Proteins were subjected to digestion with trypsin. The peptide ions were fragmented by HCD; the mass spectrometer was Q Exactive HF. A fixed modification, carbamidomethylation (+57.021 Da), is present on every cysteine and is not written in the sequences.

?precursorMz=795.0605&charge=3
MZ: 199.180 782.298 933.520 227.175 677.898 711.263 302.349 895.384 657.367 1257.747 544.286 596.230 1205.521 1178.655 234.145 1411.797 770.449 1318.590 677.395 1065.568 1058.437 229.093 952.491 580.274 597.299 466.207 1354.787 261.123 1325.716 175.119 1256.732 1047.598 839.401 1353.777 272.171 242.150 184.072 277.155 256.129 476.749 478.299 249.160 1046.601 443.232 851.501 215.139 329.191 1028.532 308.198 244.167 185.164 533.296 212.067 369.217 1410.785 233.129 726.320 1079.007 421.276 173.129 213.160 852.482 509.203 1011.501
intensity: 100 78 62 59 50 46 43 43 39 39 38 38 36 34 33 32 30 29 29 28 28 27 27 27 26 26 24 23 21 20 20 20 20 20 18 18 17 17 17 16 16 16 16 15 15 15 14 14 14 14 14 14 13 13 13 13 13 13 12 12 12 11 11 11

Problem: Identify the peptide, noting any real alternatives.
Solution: LILQEMSHLLFYLADSCDSK
Probability: 99%

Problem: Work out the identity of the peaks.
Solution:
  199.180 a2
  782.298 y7
  227.175 b2
  711.263 y6
  895.384 y8
  596.230 y5
  1205.521 y10
  1178.655 b10
  234.145 y2
  1318.590 y11
  1065.568 b9
  1058.437 y9
  952.491 b8
  1325.716 b11
  476.749 b8^2
  533.296 b9^2
  1079.007 y18^2
  509.203 y4

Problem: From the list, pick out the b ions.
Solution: b2, b8, b9, b10 and b11.

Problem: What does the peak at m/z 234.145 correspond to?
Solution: Assignment for m/z 234.145: y2, i.e. the last 2 residues (SK), charge 1+.

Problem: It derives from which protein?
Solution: Preimplantation protein 3/ Mob1/phocein (QR46_4782, A0A132NMG0), residues 85 to 104.